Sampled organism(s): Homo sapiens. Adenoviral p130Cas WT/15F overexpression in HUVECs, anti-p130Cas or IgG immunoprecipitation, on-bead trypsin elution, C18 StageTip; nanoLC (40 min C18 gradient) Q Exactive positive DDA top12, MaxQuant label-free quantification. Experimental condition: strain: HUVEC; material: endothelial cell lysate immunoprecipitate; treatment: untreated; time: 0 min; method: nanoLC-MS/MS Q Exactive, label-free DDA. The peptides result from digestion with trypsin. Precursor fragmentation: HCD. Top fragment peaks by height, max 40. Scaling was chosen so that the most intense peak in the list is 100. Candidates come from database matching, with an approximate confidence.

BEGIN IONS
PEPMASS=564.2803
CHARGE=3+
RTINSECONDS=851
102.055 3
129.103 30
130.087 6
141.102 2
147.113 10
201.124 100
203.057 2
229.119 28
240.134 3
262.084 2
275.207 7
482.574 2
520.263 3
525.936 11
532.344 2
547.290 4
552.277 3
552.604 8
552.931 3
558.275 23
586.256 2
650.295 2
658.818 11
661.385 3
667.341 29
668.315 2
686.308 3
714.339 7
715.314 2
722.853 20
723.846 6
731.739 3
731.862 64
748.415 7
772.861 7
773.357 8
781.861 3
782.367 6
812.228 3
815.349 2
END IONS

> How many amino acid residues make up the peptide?
14 amino acid residues.

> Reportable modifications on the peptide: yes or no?
Yes, list deamidation on Q3.

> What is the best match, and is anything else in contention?
DLQ[Deamidated]GRDEQSEEKKK
Assignment confidence: firm

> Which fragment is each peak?
imm. E 102.06
y_1-H2O 129.10
y_1-NH3 130.09
y_1 147.11
a_2 201.12
b_2 229.12
y_2 275.21
y_13^3+ 525.94
y_4 532.34
precursor-H2O^3+ 558.28
y_11-NH3^2+ 658.82
y_5 661.39
y_11^2+ 667.34
b_6 686.31
y_12-H2O^2+ 722.85
y_12^2+ 731.86
y_6 748.42
b_13^2+ 772.86
b_13^2+ M+1 773.36
b_7 815.35